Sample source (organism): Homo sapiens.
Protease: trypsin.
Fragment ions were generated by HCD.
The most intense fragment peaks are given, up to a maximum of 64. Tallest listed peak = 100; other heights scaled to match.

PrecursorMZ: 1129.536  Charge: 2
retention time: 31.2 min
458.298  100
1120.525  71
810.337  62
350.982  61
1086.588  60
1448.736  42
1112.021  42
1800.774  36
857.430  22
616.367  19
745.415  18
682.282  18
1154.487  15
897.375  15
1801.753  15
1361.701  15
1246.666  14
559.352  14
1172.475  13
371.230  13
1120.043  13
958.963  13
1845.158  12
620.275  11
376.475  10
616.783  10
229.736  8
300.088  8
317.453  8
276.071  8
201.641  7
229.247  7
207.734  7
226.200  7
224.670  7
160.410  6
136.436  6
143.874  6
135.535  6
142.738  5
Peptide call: LNDSDHQSSTSPLMEGTPTIK - probable, 90%
Theoretical neutral mass: 2257.0532 Da; Backbone bonds with an ion: 9 of 20; From protein: Vam6/Vps39-like protein (VPS39, Q96JC1); Position in protein: 431-451; Protein's organism: Homo sapiens; Neutral mass: 2257.057 Da
Ions assigned: y_4 at 458.298 | y_5 at 559.352 | y_6 at 616.367 | b_6 at 682.282 | y_7 at 745.415 | b_7 at 810.337 | y_16^2 at 857.430 | b_8 at 897.375 | y_10 at 1086.588 | precursor-H2O^2 at 1120.525 | b_11-H2O at 1154.487 | b_11 at 1172.475 | y_13 at 1361.701 | y_14 at 1448.736 | b_17 at 1800.774